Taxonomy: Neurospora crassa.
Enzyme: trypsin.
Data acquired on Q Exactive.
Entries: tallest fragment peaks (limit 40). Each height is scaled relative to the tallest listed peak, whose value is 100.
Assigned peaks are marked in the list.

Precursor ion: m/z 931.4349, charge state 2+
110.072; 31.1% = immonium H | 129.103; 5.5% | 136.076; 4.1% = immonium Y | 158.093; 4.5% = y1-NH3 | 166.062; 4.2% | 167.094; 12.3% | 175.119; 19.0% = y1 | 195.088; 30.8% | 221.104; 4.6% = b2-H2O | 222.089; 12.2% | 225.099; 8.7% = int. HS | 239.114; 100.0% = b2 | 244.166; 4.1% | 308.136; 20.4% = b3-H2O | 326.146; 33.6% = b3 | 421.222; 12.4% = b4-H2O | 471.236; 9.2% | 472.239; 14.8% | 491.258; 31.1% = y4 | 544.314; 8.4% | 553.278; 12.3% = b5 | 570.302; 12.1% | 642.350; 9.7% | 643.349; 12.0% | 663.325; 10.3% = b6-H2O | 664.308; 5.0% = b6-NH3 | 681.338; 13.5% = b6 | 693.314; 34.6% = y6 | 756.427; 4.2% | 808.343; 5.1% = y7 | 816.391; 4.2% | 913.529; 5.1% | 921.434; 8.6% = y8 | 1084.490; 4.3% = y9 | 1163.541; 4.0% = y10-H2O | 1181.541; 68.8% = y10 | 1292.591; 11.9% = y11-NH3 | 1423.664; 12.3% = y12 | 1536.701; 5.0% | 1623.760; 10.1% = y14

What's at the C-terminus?
Arginine, symbol R.

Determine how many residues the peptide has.
Peptide length = 16 residues.

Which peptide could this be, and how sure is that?
THSLNQPYLDSDTQSR - 99%

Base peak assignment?
The annotation at m/z 239.114 is b2, which stands for the first 2 residues (TH), charge 1+.